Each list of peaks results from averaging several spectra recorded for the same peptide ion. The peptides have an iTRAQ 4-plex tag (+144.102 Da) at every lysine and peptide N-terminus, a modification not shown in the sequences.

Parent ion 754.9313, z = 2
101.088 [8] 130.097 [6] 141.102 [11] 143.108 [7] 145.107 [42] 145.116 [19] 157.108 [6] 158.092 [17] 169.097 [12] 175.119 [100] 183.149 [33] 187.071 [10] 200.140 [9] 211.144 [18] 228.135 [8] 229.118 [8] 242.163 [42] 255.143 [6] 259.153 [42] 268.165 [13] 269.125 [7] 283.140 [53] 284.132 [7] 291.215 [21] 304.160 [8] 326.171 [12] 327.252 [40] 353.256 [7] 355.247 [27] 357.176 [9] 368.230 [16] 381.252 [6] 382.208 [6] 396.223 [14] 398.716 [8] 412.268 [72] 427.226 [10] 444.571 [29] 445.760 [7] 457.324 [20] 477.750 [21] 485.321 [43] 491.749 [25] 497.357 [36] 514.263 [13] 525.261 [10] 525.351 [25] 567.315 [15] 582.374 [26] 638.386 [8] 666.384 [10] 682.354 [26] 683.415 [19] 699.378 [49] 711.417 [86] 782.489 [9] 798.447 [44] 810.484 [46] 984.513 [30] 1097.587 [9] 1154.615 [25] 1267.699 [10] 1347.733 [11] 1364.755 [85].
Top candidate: PLGLGEVPANLER 99%
Elemental formula: C64[13C]3H113N18[15N]O20
Calculated monoisotopic mass: 1507.8480 Da
Matched intensity: 67%
Bond coverage: 9 of 12
Protein match: Chlorophyll a-b binding protein 6, chloroplastic (LHCA1, Q01667)
Organism: Arabidopsis thaliana
Order not shown by the fragments: P8-L11
Annotation:
101.088 [8] [unassigned] 130.097 [6] [unassigned] 141.102 [11] [internal PA-28] 143.108 [7] [unassigned] 145.107 [42] [whole tag] 145.116 [19] [unassigned] 157.108 [6] [y1-18] 158.092 [17] [y1-17] 169.097 [12] [internal PA] 175.119 [100] [y1] 183.149 [33] [unassigned] 187.071 [10] [internal GE] 200.140 [9] [internal NL-28] 211.144 [18] [unassigned] 228.135 [8] [internal NL] 229.118 [8] [internal EV] 242.163 [42] [b1] 255.143 [6] [unassigned] 259.153 [42] [unassigned] 268.165 [13] [internal VPA] 269.125 [7] [unassigned] 283.140 [53] [internal PAN] 284.132 [7] [unassigned] 291.215 [21] [unassigned] 304.160 [8] [y2] 326.171 [12] [internal EVP] 327.252 [40] [a2] 353.256 [7] [unassigned] 355.247 [27] [b2] 357.176 [9] [internal NLE] 368.230 [16] [unassigned] 381.252 [6] [unassigned] 382.208 [6] [internal VPAN] 396.223 [14] [internal PANL] 398.716 [8] [unassigned] 412.268 [72] [b3] 427.226 [10] [unassigned] 444.571 [29] [unassigned] 445.760 [7] [unassigned] 457.324 [20] [unassigned] 477.750 [21] [unassigned] 485.321 [43] [unassigned] 491.749 [25] [unassigned] 497.357 [36] [a4] 514.263 [13] [y4-17] 525.261 [10] [internal PANLE] 525.351 [25] [b4] 567.315 [15] [unassigned] 582.374 [26] [b5] 638.386 [8] [unassigned] 666.384 [10] [unassigned] 682.354 [26] [y6-17] 683.415 [19] [a6] 699.378 [49] [y6] 711.417 [86] [b6] 782.489 [9] [a7] 798.447 [44] [y7] 810.484 [46] [b7] 984.513 [30] [y9] 1097.587 [9] [y10] 1154.615 [25] [y11] 1267.699 [10] [y12] 1347.733 [11] [unassigned] 1364.755 [85] [unassigned].

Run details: Sample origin: Arabidopsis thaliana. Fragmentation mode: HCD.